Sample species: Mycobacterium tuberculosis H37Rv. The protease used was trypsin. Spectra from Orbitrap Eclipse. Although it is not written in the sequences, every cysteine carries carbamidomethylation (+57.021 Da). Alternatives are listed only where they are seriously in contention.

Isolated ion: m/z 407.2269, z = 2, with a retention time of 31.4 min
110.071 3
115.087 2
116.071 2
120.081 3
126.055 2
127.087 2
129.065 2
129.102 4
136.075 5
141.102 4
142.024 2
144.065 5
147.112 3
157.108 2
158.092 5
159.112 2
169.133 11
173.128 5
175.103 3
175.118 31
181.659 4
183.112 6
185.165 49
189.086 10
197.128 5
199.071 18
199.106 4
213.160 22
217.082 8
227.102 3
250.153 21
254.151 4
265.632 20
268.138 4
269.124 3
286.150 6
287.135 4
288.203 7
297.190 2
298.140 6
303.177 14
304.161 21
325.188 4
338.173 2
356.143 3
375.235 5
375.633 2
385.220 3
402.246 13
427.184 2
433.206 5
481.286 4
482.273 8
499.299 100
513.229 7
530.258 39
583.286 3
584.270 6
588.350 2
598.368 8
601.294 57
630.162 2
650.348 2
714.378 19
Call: VLAPEER, almost certain, 99%
Precursor error: +0.0 ppm; Matched intensity: 49%; Backbone bonds with an ion: 6 of 6; Organism: Mycobacterium tuberculosis; Measured neutral mass: 812.439 Da; Residues the ladder does not order: none
Fragment assignments:
175.118,y1
304.161,y2
433.206,y3
530.258,y4
265.632,y4^2
601.294,y5
714.378,y6
213.160,b2
157.108,y1-H2O
158.092,y1-NH3
286.150,y2-H2O
287.135,y2-NH3
513.229,y4-NH3
583.286,y5-H2O
584.270,y5-NH3
185.165,a2
199.106,int. PE-CO
227.102,int. PE
298.140,int. APE
356.143,int. PEE
427.184,int. APEE
Likely also present: DTVPVGAR, 2+, precursor 407.72. Ions: b2 217.082, y3 303.177, y4 402.246, y5 499.299, y6 598.368